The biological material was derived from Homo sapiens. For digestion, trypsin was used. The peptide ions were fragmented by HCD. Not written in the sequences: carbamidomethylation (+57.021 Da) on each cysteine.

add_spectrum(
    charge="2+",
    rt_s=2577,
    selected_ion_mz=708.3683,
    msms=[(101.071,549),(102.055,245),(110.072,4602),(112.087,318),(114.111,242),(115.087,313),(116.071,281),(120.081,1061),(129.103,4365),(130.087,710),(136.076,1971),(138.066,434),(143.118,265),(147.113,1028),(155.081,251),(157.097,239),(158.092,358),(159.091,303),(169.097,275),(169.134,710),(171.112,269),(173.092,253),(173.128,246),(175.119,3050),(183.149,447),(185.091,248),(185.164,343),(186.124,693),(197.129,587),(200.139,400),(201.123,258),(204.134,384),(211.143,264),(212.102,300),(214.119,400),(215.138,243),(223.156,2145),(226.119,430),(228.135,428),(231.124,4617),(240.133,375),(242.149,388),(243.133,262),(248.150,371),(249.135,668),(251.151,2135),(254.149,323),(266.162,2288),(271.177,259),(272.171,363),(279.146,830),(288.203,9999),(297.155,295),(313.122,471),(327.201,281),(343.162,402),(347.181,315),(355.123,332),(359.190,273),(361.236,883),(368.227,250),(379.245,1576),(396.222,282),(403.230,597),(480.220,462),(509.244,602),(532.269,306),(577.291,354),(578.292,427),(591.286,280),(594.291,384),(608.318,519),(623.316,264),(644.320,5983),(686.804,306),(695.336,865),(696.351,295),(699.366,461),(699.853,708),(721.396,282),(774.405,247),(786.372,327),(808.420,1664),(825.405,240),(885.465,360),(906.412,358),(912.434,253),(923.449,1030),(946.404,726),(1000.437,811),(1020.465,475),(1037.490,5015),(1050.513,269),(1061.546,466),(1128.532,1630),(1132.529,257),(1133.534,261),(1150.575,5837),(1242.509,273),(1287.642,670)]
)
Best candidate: KHINDLYEDLR
Confidence: almost certain, 99%
Chemical formula: C62H98N18O20
Order not shown by the fragments: none
Peak annotations: 175.119 = y(1), 288.203 = y(2), 403.230 = y(3), 532.269 = y(4), 695.336 = y(5), 808.420 = y(6), 923.449 = y(7), 1037.490 = y(8), 1150.575 = y(9), 1287.642 = y(10), 644.320 = y(10)^2, 266.162 = b(2), 379.245 = b(3), 608.318 = b(5), 721.396 = b(6), 1128.532 = b(9), 158.092 = y(1)-NH3, 271.177 = y(2)-NH3, 1020.465 = y(8)-NH3, 248.150 = b(2)-H2O, 249.135 = b(2)-NH3, 361.236 = b(3)-H2O, 591.286 = b(5)-NH3, 699.366 = p-H2O^2, 699.853 = p-NH3^2, 200.139 = internal-IN-CO, 223.156 = internal-HI-CO, 228.135 = internal-IN, 251.151 = internal-HI, 343.162 = internal-IND, 480.220 = internal-HIND, 102.055 = Imm-E, 110.072 = Imm-H, 112.087 = Imm-R-NH3, 136.076 = Imm-Y